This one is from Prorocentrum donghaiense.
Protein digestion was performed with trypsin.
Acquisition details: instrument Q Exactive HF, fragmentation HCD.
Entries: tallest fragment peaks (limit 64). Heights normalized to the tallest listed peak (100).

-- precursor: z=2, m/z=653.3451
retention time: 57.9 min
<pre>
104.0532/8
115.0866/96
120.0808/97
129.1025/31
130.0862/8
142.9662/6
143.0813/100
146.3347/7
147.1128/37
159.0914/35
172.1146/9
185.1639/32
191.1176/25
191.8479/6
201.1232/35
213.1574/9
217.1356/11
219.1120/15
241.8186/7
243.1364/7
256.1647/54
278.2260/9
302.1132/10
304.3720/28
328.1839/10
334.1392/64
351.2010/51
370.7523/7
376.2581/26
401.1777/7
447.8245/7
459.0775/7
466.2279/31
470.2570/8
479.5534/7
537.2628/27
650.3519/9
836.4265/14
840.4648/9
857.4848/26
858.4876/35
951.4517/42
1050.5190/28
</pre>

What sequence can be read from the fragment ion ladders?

The precursor has m/z 653.3451 and charge 2+, which gives a neutral mass of 1304.676 Da.

y ladder from the C-terminus, baseline water + proton = 19.018:
y1 147.1128: +128.0950 = K
y3 351.2010: +204.0882 = tentatively F + G, order unknown
y4 466.2279: +115.0269 = D
y5 537.2628: +71.0349 = A
y6 650.3519: +113.0891 = L/I
y7 836.4265: +186.0746 = W
y8 951.4517: +115.0252 = D
y9 1050.5190: +99.0673 = V
Gap from the last y ion to MH+: 255.16 = tentatively R + V, order unknown

Here is the b series, read from the N-terminus and starting from a proton (1.007):
b? 143.0813: +142.0740 = tentatively A + A
b? 256.1647: +113.0834 = L/I
b? 470.2570: +214.0923 = tentatively D + V, order unknown
b? 840.4648: +370.2078 = an unread stretch

These steps get as far as <142.0740>LVDWLAD<204.0882>K, leaving the gaps open. I and L are not distinguished.

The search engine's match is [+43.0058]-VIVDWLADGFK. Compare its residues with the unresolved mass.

The gap of 142.0740 is [+43.0058]-V, calculated 142.074.
The gap of 204.0882 is GF, calculated 204.090.
Peptide mass: 1304.676 Da (calculated).

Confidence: highly likely
Fragment assignments: 115.0866 = a1+, 120.0808 = imm(F), 129.1025 = y1-H2O+, 130.0862 = y1-NH3+, 143.0813 = b1+, 147.1128 = y1+, 159.0914 = imm(W), 185.1639 = IV-CO internal, 213.1574 = IV internal, 256.1647 = b2+, 302.1132 = DW internal, 328.1839 = IVD internal, 351.2010 = y3+, 401.1777 = VDW internal, 466.2279 = y4+, 470.2570 = b4+, 537.2628 = y5+, 650.3519 = y6+, 836.4265 = y7+, 840.4648 = b7+, 951.4517 = y8+, 1050.5190 = y9+